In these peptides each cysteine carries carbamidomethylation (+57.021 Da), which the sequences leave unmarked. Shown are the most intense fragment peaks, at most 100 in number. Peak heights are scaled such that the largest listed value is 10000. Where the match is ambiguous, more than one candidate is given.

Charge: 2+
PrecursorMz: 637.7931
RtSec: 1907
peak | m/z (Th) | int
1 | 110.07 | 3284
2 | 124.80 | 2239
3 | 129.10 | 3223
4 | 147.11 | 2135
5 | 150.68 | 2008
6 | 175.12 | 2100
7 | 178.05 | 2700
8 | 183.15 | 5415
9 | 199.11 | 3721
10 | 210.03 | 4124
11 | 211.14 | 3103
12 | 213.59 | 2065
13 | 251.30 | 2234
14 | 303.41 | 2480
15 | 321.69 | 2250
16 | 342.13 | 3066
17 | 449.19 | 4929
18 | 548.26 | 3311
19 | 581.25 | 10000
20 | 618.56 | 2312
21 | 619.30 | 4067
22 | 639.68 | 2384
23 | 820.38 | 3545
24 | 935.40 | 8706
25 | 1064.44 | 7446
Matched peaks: {"175.12": "y1", "449.19": "y4", "548.26": "y5", "619.30": "y6", "820.38": "y8", "935.40": "y9", "1064.44": "y10", "581.25": "y11²⁺", "211.14": "b2", "183.15": "a2", "342.13": "int PED"}
Best hit: LPEDSNAVCGGR
Estimated probability: 0.99
Other possibilities: none found
Modified residues: only the fixed ones
Monoisotopic mass: 1273.5721 Da
Matched intensity: 60%
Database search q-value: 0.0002

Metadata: Digested with trypsin. Peptides were fragmented with HCD and the spectra were recorded on Q Exactive.